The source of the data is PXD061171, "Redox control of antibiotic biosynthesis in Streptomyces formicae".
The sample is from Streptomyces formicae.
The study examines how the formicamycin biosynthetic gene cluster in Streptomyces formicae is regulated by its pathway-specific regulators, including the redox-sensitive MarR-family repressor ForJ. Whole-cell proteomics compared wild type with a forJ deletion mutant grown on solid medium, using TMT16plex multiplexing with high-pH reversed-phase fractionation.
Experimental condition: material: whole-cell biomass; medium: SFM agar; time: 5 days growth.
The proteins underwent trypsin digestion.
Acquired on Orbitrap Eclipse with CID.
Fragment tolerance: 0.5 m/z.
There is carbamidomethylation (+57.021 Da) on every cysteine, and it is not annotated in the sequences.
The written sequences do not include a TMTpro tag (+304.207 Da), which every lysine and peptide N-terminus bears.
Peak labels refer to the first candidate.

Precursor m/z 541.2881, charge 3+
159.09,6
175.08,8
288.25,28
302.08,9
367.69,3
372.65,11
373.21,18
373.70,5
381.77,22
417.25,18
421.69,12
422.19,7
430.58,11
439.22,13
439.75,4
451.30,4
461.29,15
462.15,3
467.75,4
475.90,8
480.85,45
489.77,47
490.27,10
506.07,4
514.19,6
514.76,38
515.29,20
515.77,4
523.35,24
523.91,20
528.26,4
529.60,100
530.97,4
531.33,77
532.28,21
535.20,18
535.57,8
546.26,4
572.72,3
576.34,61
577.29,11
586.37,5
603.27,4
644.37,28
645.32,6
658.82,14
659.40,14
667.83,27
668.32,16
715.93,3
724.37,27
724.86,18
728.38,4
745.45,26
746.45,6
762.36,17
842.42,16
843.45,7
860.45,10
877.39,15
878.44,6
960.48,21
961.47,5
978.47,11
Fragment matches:
- y1+, 175.08
- y2+, 288.25
- y3+, 417.25
- y4+, 531.33
- y5+, 644.37
- y6+, 745.45
- y6++, 373.21
- y7+, 860.45
- y8++, 523.91
- b2+, 461.29
- b3+, 576.34
- b4+, 762.36
- b5+, 877.39
- b5++, 439.22
- b6+, 978.47
- b6++, 489.77
- b7++, 546.26
- b8++, 603.27
- b9++, 667.83
- b10++, 724.37
- y6-NH3+, 728.38
- y7-H2O+, 842.42
- y7-H2O++, 421.69
- y8-H2O++, 514.76
- b6-H2O+, 960.48
- b6-H2O++, 480.85
- b9-H2O++, 658.82
- p-H2O+++, 535.57
- immonium W, 159.09
- b2+ 13C, 462.15
- y4+ 13C, 532.28
- b3+ 13C, 577.29
- y5+ 13C, 645.32
- y6+ 13C, 746.45
- b5+ 13C, 878.44
- b6-H2O+ 13C, 961.47
Call: GVDWDTLNEIR (firm)
Precursor error: -0.5 ppm | Intensity explained: 67% | Bonds covered: 9 of 10 | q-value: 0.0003 | From protein: Transcriptional regulator, PadR family (KY5_1097c, A0A291Q3Q1) | Taxon: Streptomyces formicae